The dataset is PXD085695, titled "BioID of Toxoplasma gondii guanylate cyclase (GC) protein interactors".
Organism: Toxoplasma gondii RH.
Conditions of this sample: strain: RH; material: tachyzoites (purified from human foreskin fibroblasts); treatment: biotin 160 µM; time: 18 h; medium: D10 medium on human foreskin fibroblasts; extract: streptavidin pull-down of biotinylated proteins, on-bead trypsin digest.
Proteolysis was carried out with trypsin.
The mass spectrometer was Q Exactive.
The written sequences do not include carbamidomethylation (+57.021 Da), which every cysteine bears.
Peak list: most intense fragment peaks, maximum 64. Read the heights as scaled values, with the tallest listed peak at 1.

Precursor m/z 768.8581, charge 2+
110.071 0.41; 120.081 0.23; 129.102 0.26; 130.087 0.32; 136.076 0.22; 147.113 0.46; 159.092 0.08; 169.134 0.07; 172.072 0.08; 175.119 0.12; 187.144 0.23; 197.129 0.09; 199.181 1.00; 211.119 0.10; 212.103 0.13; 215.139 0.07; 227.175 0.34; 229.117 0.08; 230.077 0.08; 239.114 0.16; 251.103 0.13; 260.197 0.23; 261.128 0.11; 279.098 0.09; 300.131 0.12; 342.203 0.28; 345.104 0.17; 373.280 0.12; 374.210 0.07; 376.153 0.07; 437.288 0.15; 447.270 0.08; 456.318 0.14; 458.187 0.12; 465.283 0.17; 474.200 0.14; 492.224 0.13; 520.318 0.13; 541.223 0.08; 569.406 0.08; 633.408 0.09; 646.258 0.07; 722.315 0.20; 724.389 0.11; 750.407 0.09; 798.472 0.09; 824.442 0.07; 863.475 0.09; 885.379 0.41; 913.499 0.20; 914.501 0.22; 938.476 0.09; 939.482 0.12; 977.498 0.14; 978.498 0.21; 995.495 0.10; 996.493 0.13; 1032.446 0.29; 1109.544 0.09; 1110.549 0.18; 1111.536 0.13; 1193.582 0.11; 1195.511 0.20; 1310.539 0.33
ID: LIDYFYTEMGER (0.99)
Mods: none | Precursor mass error: +3.3 ppm | Explained intensity: 36% | Backbone bonds with an ion: 7 of 11 | Taxon: Toxoplasma gondii | Order not fixed by the main ion series: T7-E8, M9-E11
Fragment matches: immonium F (120.08) | immonium Y (136.08) | y1 (175.12) | a2 (199.18) | b2 (227.18) | b3 (342.20) | internal YFY (474.20) | y4 (492.22) | y6 (722.32) | y7 (885.38) | y8 (1032.45) | y9 (1195.51) | y10 (1310.54)